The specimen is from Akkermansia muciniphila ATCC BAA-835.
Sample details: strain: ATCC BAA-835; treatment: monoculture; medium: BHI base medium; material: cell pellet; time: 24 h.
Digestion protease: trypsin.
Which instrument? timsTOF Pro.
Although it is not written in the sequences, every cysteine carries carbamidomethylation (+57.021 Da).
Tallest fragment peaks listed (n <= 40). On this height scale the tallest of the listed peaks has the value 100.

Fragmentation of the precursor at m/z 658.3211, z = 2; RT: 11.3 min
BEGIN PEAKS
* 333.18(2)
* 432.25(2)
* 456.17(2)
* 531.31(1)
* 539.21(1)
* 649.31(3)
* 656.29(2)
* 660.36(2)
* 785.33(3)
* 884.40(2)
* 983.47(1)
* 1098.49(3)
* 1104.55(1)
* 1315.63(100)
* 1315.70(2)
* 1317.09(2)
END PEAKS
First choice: QT(-h2o)EDTVEVVDAK
Est. probability: 0.75
Other contenders: QTEDT(-h2o)VEVVDAK (0.05); none of these (0.20)
Localization is not certain.
Peak identities, taking the likeliest candidate: y3+ 333.18, y4+ 432.25, y5+ 531.31, y6+ 660.36, y10+ 1104.55, b4+ 456.17, b6+ 656.29, b7+ 785.33, b8+ 884.40, b9+ 983.47, b10+ 1098.49, b5-H2O+ 539.21, precursor-H2O++ 649.31, precursor+ 1315.63